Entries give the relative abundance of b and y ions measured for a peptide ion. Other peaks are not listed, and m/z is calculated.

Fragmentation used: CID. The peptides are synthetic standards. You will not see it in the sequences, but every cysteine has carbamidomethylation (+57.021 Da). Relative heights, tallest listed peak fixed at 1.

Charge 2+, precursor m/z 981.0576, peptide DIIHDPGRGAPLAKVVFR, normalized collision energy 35
322.187 0.01 y2 / 342.202 0.01 b3 / 421.256 0.01 y3 / 479.261 0.01 b4 / 481.246 0.01 b9++ / 516.765 0.01 b10++
520.324 0.01 y4 / 529.329 0.01 y10++ / 565.291 0.01 b11++ / 594.288 0.04 b5 / 607.380 0.01 y11++ / 621.833 0.01 b12++
635.891 0.01 y12++ / 648.419 0.01 y5 / 657.352 0.01 b13++ / 684.417 1.00 y13++ / 691.341 0.01 b6 / 719.456 0.01 y6
721.399 0.01 b14++ / 741.931 0.01 y14++ / 748.362 0.01 b7 / 770.933 0.01 b15++ / 810.460 0.01 y15++ / 820.468 0.01 b16++
832.540 0.01 y7 / 867.002 0.01 y16++ / 894.002 0.01 b17++ / 904.464 0.01 b8 / 923.544 0.13 y17++ / 929.593 0.02 y8
961.485 0.01 b9 / 1000.630 0.01 y9 / 1032.522 0.01 b10 / 1057.652 0.03 y10 / 1129.575 0.01 b11 / 1213.753 0.01 y11
1242.659 0.01 b12 / 1270.774 0.01 y12 / 1313.696 0.01 b13 / 1367.827 0.04 y13 / 1441.791 0.01 b14 / 1482.854 0.01 y14
1540.859 0.01 b15 / 1619.913 0.01 y15 / 1639.928 0.01 b16 / 1786.996 0.01 b17

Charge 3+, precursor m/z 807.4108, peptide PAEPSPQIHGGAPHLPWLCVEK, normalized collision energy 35
276.155 0.01 y2 / 298.140 0.08 b3 / 324.673 0.01 y5++ / 375.224 0.01 y3 / 395.193 0.01 b4 / 466.239 0.01 y7++
479.243 0.01 b9++ / 482.225 0.01 b5 / 507.754 0.01 b10++ / 535.254 0.01 y4 / 536.265 0.01 b11++ / 571.783 0.02 b12++
579.277 0.01 b6 / 591.310 0.01 y9++ / 620.309 0.01 b13++ / 639.837 0.05 y10++ / 648.339 0.02 y5 / 675.355 0.02 y11++
688.839 0.05 b14++ / 703.866 0.03 y12++ / 707.336 0.02 b7 / 732.377 0.04 y13++ / 745.381 0.48 b15++ / 793.907 0.01 b16++
800.906 0.01 y14++ / 820.420 0.01 b8 / 834.418 0.01 y6 / 857.448 0.02 y15++ / 931.471 0.26 y7 / 943.489 0.02 b18++
957.479 0.02 b9 / 970.004 0.12 y17++ / 1013.520 0.05 y18++ / 1014.500 0.02 b10 / 1023.504 0.01 b19++ / 1044.555 0.03 y8
1062.046 1.00 y19++ / 1071.522 0.01 b11 / 1073.039 0.04 b20++ / 1126.568 0.07 y20++ / 1137.560 0.03 b21++ / 1142.559 0.04 b12
1162.086 0.06 y21++ / 1181.614 0.01 y9 / 1239.612 0.01 b13 / 1278.666 0.04 y10 / 1349.703 0.01 y11 / 1376.671 0.01 b14
1406.725 0.01 y12 / 1463.746 0.01 y13 / 1489.755 0.01 b15 / 1600.805 0.01 y14 / 1713.889 0.01 y15

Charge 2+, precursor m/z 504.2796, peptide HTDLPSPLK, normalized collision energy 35
147.113 0.08 y1 / 234.116 0.01 b4++ / 239.114 0.48 b2 / 260.197 0.07 y2 / 271.171 0.01 y5++ / 282.642 0.01 b5++
326.158 0.02 b6++ / 354.141 0.28 b3 / 357.250 0.44 y3 / 374.685 0.05 b7++ / 385.226 0.02 y7++ / 431.227 0.04 b8++
435.750 0.02 y8++ / 444.282 0.07 y4 / 467.225 0.29 b4 / 541.334 0.38 y5 / 564.278 0.05 b5 / 651.310 0.28 b6
654.419 0.59 y6 / 748.362 0.05 b7 / 769.445 1.00 y7 / 861.446 0.38 b8 / 870.493 0.77 y8

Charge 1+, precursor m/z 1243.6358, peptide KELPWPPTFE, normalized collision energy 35
371.229 0.01 b3 / 396.177 0.01 y3 / 468.282 0.01 b4 / 493.229 0.04 y4 / 590.282 1.00 y5 / 654.361 0.14 b5
751.414 0.04 b6 / 776.361 0.03 y6 / 848.466 0.01 b7 / 873.414 0.20 y7 / 949.514 0.07 b8 / 986.498 0.16 y8
1096.583 0.37 b9 / 1115.541 0.02 y9

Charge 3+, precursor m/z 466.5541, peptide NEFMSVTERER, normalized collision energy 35
152.584 0.01 y2++ / 175.119 0.01 y1 / 230.635 0.01 y3++ / 244.093 0.09 b2 / 295.156 0.01 y4++ / 304.162 0.01 y2
345.680 0.04 y5++ / 391.161 0.04 b3 / 395.214 0.02 y6++ / 438.730 0.14 y7++ / 504.251 0.24 y8++ / 522.202 0.01 b4
577.785 1.00 y9++ / 589.305 0.01 y4 / 609.234 0.01 b5 / 612.272 0.01 b10++ / 642.306 0.04 y10++ / 690.353 0.01 y5
708.302 0.01 b6 / 789.421 0.01 y6 / 809.350 0.01 b7

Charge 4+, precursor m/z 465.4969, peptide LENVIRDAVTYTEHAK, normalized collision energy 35
147.113 0.05 y1 / 162.089 0.01 y4+++ / 178.108 0.01 y3++ / 218.150 0.06 y2 / 242.629 0.05 y4++ / 243.134 0.78 b2
250.126 0.01 y6+++ / 293.153 0.27 y5++ / 316.831 0.03 y8+++ / 355.209 0.16 y3 / 357.177 0.16 b3 / 363.219 0.16 b6++
374.685 0.32 y6++ / 420.732 0.13 b7++ / 425.209 0.53 y7++ / 430.886 0.27 y11+++ / 468.581 0.01 y12+++ / 474.743 0.13 y8++
484.251 0.37 y4 / 501.604 0.24 y13+++ / 505.785 0.26 b9++ / 510.261 0.11 y9++ / 556.309 0.37 b10++ / 567.775 0.33 y10++
569.329 0.18 b5 / 571.625 0.54 b15+++ / 582.632 0.82 y15+++ / 585.299 1.00 y5 / 637.841 0.06 b11++ / 645.826 0.11 y11++
688.364 0.04 b12++ / 702.367 0.62 y12++ / 725.430 0.04 b6 / 748.362 0.54 y6 / 751.902 0.09 y13++ / 752.886 0.04 b13++
821.415 0.01 b14++ / 840.457 0.02 b7 / 849.410 0.46 y7 / 873.444 0.01 y15++ / 911.495 0.07 b8 / 948.479 0.02 y8
1010.563 0.04 b9 / 1111.611 0.02 b10 / 1134.543 0.01 y10

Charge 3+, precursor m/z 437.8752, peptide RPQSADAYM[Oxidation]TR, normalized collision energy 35
175.119 0.03 y1 / 191.614 0.01 b3++ / 212.105 0.05 y3++ / 235.130 0.02 b4++ / 254.161 0.17 b2 / 270.648 0.18 b5++
276.167 0.26 y2 / 293.636 0.26 y4++ / 328.162 0.24 b6++ / 329.155 0.30 y5++ / 363.680 1.00 b7++ / 382.220 0.06 b3
386.668 0.22 y6++ / 422.187 0.50 y7++ / 423.202 1.00 y3 / 445.212 0.17 b8++ / 465.703 0.03 y8++ / 469.252 0.07 b4
518.729 0.20 b9++ / 529.732 0.07 y9++ / 540.289 0.20 b5 / 569.253 0.08 b10++ / 578.259 0.01 y10++ / 586.265 0.63 y4
655.316 0.20 b6 / 657.302 0.17 y5 / 726.353 0.18 b7 / 772.329 0.24 y6 / 843.367 0.01 y7 / 889.416 0.01 b8
930.399 0.01 y8 / 1036.452 0.01 b9

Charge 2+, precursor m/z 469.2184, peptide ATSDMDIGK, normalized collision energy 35
147.113 0.02 y1 / 173.092 0.23 b2 / 204.134 0.06 y2 / 260.124 0.01 b3 / 282.147 0.01 y5++ / 317.218 0.07 y3
375.151 0.04 b4 / 383.176 0.09 y7++ / 432.245 0.05 y4 / 433.700 0.10 y8++ / 506.192 0.02 b5 / 563.286 0.08 y5
621.218 0.04 b6 / 678.313 0.10 y6 / 734.303 0.05 b7 / 765.345 1.00 y7 / 791.324 0.05 b8 / 866.392 0.02 y8

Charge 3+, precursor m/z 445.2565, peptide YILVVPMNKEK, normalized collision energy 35
138.581 0.01 y2++ / 147.113 0.01 y1 / 276.155 0.01 y2 / 277.155 0.10 b2 / 373.697 0.04 y6++ / 390.239 0.01 b3
404.250 0.01 y3 / 423.231 0.03 y7++ / 472.765 0.06 y8++ / 489.307 0.01 b4 / 518.293 0.01 y4 / 529.307 1.00 y9++
529.807 1.00 b9++ / 585.849 0.03 y10++ / 588.376 0.01 b5 / 594.328 0.01 b10++ / 649.334 0.01 y5 / 685.428 0.01 b6
746.387 0.03 y6 / 816.469 0.01 b7 / 845.455 0.01 y7 / 930.512 0.01 b8 / 944.523 0.01 y8